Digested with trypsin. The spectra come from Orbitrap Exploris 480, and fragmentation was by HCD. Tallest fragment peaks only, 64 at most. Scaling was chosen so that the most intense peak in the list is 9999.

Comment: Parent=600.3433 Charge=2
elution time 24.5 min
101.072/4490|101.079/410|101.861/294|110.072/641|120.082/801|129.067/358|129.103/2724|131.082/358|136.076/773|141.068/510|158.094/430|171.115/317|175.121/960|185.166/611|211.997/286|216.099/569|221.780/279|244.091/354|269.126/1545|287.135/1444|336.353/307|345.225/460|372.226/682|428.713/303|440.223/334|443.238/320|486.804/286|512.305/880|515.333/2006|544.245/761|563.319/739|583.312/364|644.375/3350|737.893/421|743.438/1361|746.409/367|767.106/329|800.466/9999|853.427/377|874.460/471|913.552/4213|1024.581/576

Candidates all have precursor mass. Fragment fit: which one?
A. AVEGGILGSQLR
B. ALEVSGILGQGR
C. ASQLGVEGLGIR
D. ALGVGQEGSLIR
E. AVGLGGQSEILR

Option C: ASQLGVEGLGIR. Tally of matched b and y ions: 2 for A, 1 for B, 9 for C, 1 for D and 3 for E.

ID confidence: 99%
Fragment ions: 101.072 Q immonium, 131.082 a2, 141.068 b2-18, 158.094 y1-17, 171.115 internal LG, 175.121 y1, 216.099 internal SQ, 269.126 b3-18, 287.135 b3, 345.225 y3, 372.226 y7(2+), 512.305 y10-18(2+), 515.333 y5, 644.375 y6, 743.438 y7, 800.466 y8, 913.552 y9, 1024.581 y10-17